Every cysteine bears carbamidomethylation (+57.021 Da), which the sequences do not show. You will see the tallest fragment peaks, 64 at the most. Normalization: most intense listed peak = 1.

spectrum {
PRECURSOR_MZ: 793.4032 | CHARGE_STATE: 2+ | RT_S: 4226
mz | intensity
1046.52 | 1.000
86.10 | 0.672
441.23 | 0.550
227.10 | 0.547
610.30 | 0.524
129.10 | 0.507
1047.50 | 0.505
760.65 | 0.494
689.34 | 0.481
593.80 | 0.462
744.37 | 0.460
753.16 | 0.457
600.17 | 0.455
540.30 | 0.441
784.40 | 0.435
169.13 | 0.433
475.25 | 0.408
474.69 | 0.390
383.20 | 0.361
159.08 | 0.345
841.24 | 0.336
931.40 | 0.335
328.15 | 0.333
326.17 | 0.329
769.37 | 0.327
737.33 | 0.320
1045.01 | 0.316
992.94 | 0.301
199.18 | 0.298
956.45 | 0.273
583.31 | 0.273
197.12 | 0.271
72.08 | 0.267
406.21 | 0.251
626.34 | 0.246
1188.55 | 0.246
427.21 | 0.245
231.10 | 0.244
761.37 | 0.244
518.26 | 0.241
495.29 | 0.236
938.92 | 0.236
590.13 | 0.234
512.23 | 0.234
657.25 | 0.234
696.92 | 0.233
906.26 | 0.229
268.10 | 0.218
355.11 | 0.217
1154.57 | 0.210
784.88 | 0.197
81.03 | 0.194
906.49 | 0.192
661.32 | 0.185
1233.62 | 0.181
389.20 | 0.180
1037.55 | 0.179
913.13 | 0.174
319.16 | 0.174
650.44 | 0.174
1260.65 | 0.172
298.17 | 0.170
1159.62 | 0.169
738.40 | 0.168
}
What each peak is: y3 at 406.21 | y9 at 1046.52 | y10 at 1159.62 | y11 at 1260.65 | b3 at 326.17 | b5 at 540.30 | b7 at 738.40 | a2 at 169.13 | a3 at 298.17 | precursor-H2O^2 at 784.40 | Imm-V at 72.08 | Imm-L/I at 86.10
First choice: VPETLPTEALEQMK (fairly high, 90%)
Chemical formula: C69H116N16O24S
Calculated mass: 1584.8069 Da
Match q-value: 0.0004
Protein: NAD(P)H dehydrogenase (quinone) (L484_009041, W9RZW9)
Residues: 97-110
Observed mass: 1584.792 Da
Order taken from the database: V1-E3, P6-T7, E8-E11, Q12-K14

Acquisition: Source species: Morus alba. Peptides were produced with trypsin as the protease. Note that the data were acquired on 6550 iFunnel Q-TOF LC/MS with CID fragmentation.